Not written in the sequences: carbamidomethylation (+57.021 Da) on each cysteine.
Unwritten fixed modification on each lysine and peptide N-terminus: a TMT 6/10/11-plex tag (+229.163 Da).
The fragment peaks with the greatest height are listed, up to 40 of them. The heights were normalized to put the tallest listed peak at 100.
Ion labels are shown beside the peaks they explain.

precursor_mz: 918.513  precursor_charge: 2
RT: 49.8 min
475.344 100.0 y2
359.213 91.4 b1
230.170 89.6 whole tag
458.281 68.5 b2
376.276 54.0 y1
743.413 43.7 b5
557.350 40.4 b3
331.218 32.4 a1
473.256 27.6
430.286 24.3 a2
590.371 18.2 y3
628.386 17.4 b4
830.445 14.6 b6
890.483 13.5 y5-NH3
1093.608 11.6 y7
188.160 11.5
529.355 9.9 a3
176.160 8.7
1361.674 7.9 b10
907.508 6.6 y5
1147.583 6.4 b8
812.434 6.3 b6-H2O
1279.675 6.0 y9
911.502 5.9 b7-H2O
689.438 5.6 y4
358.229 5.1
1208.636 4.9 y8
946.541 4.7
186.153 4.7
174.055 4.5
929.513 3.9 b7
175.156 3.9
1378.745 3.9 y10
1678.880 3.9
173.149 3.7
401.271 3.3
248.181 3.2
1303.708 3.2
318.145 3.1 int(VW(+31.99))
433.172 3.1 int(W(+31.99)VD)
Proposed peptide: EVVADSVW(+31.99)VDVK (0.90)
Matched intensity: 89%
Bond coverage: 11 of 11
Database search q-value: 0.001
Neutral mass: 1835.011 Da
Order taken from the database: none

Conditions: The sample comes from Mus musculus. Proteome profiling of tibialis anterior muscle from wild-type C57BL/6 mice and two dystrophin-deficient Duchenne muscular dystrophy models (mdx and mdx52) at three ages, with three mice per group. Each age was analysed as one TMT10 set containing all three genotypes, then fractionated by peptide isoelectric focusing. Conditions of this sample: strain: C57BL/6 background; material: tibialis anterior muscle; health: mixed: healthy and Duchenne muscular dystrophy models; time: 80 weeks of age; multiplexed genotypes: wild type, mdx, mdx52 (3 mice each); fraction: IEF fraction 18. Cleavage enzyme: trypsin. Note that the data were acquired on Q Exactive with HCD fragmentation.